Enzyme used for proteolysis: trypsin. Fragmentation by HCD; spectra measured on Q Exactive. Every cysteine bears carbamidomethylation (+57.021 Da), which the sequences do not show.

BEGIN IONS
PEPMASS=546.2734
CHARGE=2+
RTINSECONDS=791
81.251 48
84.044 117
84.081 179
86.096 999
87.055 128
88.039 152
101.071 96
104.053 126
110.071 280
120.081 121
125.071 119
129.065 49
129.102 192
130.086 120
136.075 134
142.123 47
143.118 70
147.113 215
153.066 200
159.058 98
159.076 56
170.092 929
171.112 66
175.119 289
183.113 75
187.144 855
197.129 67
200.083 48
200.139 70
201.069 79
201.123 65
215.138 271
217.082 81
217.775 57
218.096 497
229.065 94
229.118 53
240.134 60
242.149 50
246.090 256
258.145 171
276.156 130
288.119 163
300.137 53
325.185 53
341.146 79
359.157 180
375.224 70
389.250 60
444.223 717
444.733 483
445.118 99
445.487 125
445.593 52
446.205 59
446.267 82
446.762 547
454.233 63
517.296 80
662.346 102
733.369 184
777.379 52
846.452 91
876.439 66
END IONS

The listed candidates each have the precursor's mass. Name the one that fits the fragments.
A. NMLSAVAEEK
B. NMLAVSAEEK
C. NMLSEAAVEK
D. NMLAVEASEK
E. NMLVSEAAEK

The answer is C.

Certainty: 99%
Annotated peaks:
| m/z | ion |
|---|---|
| 84.044 | imm E-H2O |
| 84.081 | imm K-NH3 |
| 86.096 | imm L/I |
| 87.055 | a1 |
| 104.053 | imm M |
| 129.102 | y1-H2O |
| 130.086 | y1-NH3 |
| 147.113 | y1 |
| 218.096 | a2 |
| 229.065 | b2-NH3 |
| 242.149 | int AAV |
| 246.090 | b2 |
| 258.145 | y2-H2O |
| 276.156 | y2 |
| 288.119 | int SEA |
| 359.157 | int SEAA |
| 375.224 | y3 |
| 446.205 | b4 |
| 446.267 | y4 |
| 517.296 | y5 |
| 733.369 | y7 |
| 846.452 | y8 |